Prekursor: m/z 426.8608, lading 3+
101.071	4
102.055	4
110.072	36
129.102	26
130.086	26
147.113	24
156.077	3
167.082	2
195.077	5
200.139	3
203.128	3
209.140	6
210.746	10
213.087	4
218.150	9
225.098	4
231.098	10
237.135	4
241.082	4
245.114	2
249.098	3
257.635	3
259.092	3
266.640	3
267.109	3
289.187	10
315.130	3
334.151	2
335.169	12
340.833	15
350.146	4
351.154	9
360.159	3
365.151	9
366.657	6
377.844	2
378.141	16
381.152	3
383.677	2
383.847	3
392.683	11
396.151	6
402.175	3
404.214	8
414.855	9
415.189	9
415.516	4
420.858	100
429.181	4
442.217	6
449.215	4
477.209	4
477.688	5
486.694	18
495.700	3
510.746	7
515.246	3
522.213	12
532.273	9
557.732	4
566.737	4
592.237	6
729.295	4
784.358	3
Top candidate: (ac)-SEQQMTNEAAK
Probability correct: 0.95
Elemental formula: C50H83N15O22S
Intensity explained: 49%
Bonds covered: 6 of 10
Protein match: Coproheme decarboxylase (chdC, P39645)
Measured neutral mass: 1277.561 Da
Residues the ladder does not order: Q3-T6, N7-E8
Assigned peaks: immonium Q (101.071); a1 (102.055); y1-H2O (129.102); y1-NH3 (130.086); y1 (147.113); y2-H2O (200.139); y2 (218.150); a2 (231.098); b2-H2O (241.082); y5-H2O^2 (257.635); b2 (259.092); y5^2 (266.640); y3 (289.187); int NEA (315.130); y9^3 (340.833); y10^3 (383.847); precursor-H2O^3 (420.858); y9^2 (510.746); y5-NH3 (515.246); y5 (532.273); b6-H2O (729.295)

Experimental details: The sample was obtained from Bacillus subtilis subsp. subtilis str. 168. Digested with trypsin. Acquired on Q Exactive HF.